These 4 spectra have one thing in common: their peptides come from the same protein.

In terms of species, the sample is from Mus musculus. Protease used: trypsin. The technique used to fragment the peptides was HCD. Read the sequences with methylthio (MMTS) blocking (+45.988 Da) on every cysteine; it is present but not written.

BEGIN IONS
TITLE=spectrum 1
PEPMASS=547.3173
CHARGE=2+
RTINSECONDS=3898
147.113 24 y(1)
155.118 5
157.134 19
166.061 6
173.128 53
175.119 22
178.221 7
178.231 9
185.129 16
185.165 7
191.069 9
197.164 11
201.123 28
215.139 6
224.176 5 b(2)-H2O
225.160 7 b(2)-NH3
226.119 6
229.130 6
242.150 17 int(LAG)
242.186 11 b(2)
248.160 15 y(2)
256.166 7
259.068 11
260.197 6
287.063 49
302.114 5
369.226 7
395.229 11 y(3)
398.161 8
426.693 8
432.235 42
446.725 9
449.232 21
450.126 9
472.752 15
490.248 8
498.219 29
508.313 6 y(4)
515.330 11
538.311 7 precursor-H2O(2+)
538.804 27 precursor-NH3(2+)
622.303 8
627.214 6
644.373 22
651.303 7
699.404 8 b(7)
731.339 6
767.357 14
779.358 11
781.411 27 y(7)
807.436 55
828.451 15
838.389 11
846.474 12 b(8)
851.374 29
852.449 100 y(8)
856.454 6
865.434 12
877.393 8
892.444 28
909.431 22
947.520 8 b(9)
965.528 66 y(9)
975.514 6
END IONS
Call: KLAGSELFTK 0.99

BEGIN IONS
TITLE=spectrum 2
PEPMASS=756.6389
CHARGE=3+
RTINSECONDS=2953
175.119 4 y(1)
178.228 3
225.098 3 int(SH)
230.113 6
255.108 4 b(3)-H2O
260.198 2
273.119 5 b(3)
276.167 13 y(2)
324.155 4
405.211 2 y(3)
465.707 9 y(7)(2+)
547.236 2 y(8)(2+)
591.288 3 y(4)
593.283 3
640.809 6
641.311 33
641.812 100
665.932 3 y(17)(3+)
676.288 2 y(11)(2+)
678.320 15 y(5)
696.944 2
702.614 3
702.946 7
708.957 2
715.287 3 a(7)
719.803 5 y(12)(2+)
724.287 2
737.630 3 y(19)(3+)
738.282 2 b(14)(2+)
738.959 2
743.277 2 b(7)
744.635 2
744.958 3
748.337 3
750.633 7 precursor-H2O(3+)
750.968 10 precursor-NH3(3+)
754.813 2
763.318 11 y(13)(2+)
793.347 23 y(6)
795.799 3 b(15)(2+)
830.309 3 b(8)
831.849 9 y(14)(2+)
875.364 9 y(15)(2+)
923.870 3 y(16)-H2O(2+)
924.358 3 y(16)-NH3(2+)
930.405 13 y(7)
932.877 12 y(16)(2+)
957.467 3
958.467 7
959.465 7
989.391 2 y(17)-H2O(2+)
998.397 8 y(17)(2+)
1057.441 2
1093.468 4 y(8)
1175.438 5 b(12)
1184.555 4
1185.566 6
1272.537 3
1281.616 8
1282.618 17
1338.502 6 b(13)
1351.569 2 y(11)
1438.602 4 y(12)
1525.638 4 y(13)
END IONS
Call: GSQMDSHSSGSNYHDSWETR 0.99

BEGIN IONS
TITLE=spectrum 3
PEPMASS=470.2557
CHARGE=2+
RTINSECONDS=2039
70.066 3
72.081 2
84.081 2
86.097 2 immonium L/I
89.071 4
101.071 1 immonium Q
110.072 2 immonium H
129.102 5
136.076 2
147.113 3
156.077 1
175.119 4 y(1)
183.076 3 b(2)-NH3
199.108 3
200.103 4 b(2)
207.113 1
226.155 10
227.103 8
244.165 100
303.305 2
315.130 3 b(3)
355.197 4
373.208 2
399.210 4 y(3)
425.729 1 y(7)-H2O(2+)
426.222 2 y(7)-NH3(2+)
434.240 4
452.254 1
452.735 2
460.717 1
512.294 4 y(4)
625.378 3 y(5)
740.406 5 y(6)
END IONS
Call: AQDLLSHR 0.99

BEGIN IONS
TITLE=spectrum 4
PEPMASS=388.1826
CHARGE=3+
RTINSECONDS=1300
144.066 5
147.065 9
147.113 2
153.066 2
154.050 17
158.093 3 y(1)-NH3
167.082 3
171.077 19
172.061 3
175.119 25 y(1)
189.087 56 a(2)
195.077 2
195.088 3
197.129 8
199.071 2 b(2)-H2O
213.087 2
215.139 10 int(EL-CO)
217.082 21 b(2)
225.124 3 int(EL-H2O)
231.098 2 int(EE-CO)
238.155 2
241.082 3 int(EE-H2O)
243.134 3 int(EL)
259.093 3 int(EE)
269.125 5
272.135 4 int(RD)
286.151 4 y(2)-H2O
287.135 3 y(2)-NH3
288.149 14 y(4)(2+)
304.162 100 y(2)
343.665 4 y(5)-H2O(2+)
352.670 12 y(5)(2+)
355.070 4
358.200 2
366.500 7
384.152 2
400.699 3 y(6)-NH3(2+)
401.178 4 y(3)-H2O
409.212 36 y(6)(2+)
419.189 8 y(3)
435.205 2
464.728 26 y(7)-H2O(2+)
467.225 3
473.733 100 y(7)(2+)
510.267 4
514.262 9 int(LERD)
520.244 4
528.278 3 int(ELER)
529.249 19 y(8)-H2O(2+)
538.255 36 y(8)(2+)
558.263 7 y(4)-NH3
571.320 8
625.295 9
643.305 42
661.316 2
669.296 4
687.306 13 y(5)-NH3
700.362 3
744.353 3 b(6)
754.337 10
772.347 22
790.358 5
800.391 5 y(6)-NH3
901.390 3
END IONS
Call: SEELERDER 0.99

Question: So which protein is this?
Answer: Zinc finger CCCH domain-containing protein 13 (Zc3h13, E9Q784).